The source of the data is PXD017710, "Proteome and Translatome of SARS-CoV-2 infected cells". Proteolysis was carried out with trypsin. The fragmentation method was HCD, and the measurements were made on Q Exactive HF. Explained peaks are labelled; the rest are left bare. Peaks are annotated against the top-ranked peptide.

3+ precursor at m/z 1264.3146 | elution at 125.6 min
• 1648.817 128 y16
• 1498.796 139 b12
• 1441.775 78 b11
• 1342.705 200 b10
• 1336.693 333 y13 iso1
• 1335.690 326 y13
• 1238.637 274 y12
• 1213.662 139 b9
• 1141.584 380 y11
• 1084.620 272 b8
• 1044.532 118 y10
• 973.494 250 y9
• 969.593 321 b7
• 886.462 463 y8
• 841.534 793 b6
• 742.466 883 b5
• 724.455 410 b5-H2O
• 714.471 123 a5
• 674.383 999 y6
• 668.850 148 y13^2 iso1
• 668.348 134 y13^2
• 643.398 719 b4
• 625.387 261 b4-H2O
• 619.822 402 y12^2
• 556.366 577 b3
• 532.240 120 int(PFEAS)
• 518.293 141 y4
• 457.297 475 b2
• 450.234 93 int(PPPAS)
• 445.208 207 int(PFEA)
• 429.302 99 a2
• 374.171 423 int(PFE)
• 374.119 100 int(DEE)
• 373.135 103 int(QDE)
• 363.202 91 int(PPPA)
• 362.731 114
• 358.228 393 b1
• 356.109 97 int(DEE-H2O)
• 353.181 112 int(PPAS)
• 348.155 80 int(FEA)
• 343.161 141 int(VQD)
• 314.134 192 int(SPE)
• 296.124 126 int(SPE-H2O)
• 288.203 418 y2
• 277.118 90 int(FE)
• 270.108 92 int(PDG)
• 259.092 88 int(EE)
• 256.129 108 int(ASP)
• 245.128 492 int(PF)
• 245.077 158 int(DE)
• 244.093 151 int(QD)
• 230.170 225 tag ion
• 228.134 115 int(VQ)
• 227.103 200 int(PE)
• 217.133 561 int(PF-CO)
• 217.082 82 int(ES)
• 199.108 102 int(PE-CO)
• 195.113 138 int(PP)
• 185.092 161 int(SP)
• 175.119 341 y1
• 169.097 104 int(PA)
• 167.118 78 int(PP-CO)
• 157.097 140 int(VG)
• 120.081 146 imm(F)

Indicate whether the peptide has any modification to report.
Yes, the following: a TMT 6/10/11-plex tag on the N-terminus.

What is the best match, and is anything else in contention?
(tmt)-QVVSVVQDEEVGLPFEASPESPPPASPDGVTEIR, very high, 99%

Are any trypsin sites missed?
Count: 0.

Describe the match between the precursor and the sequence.
Theoretical m/z 1264.3123; mass error +1.8 ppm.

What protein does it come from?
Protein Niban 2 (NIBAN2, Q96TA1), residues 621 to 654.

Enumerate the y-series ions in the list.
y1, y2, y4, y6, y8, y9, y10, y11, y12, y13 and y16.